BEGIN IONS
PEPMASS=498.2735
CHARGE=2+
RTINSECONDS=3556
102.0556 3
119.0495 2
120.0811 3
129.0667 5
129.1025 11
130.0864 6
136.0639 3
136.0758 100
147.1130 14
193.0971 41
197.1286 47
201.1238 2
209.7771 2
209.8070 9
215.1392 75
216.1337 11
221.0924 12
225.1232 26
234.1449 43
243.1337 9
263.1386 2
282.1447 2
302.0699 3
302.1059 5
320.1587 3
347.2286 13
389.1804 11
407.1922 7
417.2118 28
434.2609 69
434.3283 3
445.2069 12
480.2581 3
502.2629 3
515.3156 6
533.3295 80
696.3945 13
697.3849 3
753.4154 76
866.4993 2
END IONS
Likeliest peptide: ELGYVSISK (99%)
Modified residues: none
Elemental formula: C45H74N10O15
Monoisotopic mass: 994.5335 Da
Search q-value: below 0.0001
Precursor neutral mass: 994.532 Da
Identified fragments:
  102.0556 a1
  129.1025 y1-H2O
  130.0864 y1-NH3
  136.0758 immonium Y
  147.1130 y1
  193.0971 GY-CO internal
  201.1238 SI internal
  215.1392 a2
  216.1337 y2-H2O
  221.0924 GY internal
  225.1232 b2-H2O
  234.1449 y2
  243.1337 b2
  263.1386 YV internal
  282.1447 b3-H2O
  320.1587 GYV internal
  347.2286 y3
  407.1922 GYVS internal
  434.2609 y4
  445.2069 b4-H2O
  515.3156 y5-H2O
  533.3295 y5
  696.3945 y6
  753.4154 y7
  866.4993 y8

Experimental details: Recorded for this sample: organism: Liquorilactobacillus hordei; strain: TMW 1.1822; material: whole culture cells; treatment: none (single culture); time: 10 hour; medium: water kefir medium. Proteolysis was carried out with trypsin. MS/MS on Q Exactive HF, fragmentation by HCD.